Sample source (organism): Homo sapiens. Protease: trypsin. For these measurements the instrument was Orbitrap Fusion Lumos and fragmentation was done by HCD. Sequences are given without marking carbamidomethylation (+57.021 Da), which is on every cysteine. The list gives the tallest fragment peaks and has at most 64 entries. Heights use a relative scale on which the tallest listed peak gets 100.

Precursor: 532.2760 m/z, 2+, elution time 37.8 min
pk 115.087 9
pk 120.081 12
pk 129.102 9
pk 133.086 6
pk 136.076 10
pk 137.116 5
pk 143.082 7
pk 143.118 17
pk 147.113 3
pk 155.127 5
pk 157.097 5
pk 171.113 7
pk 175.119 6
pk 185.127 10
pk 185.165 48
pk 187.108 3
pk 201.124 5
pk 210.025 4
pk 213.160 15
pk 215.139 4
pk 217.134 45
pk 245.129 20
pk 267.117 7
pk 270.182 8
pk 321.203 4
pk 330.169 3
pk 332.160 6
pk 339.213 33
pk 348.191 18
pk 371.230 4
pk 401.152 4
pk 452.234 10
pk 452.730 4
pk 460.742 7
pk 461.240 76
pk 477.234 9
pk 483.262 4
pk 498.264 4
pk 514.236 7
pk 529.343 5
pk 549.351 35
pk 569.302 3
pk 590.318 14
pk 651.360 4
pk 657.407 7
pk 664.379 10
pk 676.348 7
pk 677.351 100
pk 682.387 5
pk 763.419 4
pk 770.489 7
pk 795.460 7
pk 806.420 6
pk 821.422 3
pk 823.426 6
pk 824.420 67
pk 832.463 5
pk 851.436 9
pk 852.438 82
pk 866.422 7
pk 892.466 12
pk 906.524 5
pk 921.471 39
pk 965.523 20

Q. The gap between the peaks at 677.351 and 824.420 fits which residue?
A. Between the peaks lies a gap of 147.069, matching phenylalanine (F), for which the residue mass is 147.068.

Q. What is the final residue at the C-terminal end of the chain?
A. R, that is, arginine.

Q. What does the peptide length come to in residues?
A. Residue count: 9.

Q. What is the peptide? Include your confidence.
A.
#1 AAPFSLEYR[Label:13C(6)15N(4)]: 0.99

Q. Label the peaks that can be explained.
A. a(2) (115.087), imm(F) (120.081), imm(Y) (136.076), b(2) (143.082), y(1) (185.127), internal SL (201.124), internal PF-28 (217.134), internal PF (245.129), internal SLE (330.169), internal PFS (332.160), y(2) (348.191), y(7)-18(2+) (452.234), y(7)-17(2+) (452.730), y(7)(2+) (461.240), y(3) (477.234), y(4) (590.318), y(5) (677.351), y(6) (824.420), y(7) (921.471)

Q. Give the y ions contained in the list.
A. y1, y2, y3, y4, y5, y6 and y7.

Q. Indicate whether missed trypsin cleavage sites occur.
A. No.

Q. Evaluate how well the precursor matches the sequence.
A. We calculate m/z 532.2760, so the error is +0.1 ppm.